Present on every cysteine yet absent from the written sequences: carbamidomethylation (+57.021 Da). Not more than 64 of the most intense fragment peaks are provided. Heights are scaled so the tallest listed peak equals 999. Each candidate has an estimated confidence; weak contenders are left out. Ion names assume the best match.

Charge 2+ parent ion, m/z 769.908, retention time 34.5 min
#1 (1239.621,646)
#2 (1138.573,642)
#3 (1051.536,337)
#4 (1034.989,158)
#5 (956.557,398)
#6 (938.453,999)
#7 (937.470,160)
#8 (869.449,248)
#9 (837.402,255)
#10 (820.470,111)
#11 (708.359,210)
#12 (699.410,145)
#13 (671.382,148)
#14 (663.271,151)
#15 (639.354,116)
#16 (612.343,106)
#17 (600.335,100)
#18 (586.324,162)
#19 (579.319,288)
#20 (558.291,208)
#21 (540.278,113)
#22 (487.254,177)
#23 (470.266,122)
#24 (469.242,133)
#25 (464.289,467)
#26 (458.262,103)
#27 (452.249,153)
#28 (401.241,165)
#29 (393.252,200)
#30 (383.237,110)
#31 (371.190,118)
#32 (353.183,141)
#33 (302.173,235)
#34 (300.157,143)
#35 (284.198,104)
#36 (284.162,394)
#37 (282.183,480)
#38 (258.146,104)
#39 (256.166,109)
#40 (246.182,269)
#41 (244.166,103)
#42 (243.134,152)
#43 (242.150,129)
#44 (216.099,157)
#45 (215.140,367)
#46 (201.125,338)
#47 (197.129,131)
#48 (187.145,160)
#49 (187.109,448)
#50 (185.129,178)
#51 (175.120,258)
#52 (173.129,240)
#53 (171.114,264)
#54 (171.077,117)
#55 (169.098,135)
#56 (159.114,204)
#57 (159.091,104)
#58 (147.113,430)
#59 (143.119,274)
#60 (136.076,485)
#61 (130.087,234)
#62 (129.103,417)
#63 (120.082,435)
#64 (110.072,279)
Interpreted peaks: y8 (938.453); y11 (1239.621); y10 (1138.573); b3-H2O (282.183); y4 (464.289); b2 (187.109); imm F (120.082); y1 (147.113); y1-H2O (129.103); int. SIT-H2O (284.162); int. IT (215.140); int. SI (201.125); y9 (1051.536); y5 (579.319); y2 (246.182); y7 (837.402); int. SI-CO (173.129); int. SIT (302.173); y1-NH3 (130.087); y6 (708.359); a2 (159.114); y3 (393.252); b4 (401.241); int. IT-CO (187.145); b2-H2O (169.098); int. IT-H2O (197.129); b5-H2O (470.266)
Leading candidate: VSITSITEEN(deam)AFVK
Chance of being right: 99%
Alternatives: none
Calculated mass: 1537.7876 Da | Backbone bonds with an ion: 12 of 13 | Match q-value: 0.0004 | Taxon: Equus caballus | Neutral mass: 1537.801 Da | Stretches of unproven order: V1-S2

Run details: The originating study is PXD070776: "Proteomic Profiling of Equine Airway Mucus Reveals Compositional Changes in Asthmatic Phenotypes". The sample was taken from Equus caballus. Conditions of this sample: material: airway mucus from bronchoalveolar lavage fluid; extract: Alcian Blue precipitated mucus pellet, FASP tryptic digest. Digestion was done with trypsin. Peptides were fragmented with HCD and the spectra were recorded on Q Exactive HF.